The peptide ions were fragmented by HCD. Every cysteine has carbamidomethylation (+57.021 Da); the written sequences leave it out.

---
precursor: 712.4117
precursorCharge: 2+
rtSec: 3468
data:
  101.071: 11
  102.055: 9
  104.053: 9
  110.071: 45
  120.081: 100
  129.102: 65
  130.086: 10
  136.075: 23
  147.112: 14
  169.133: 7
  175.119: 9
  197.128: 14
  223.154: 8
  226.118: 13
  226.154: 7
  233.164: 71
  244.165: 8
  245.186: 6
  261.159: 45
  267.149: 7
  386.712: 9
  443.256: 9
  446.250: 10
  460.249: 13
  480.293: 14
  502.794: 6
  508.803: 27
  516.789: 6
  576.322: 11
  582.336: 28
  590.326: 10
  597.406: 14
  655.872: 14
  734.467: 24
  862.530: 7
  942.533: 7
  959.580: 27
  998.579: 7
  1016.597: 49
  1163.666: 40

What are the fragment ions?
101.07 imm. Q
110.07 imm. H
120.08 imm. F
169.13 int. PV-CO
197.13 int. PV
226.12 int. PQ
233.16 a2
245.19 y2
261.16 b2
480.29 y8++
508.80 y9++
582.34 y10++
590.33 b10++
597.41 y5
655.87 y11++
734.47 y6
862.53 y7
959.58 y8
1016.60 y9
1163.67 y10

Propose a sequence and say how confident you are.
LFFGPQHRPVIL (confidence 99%)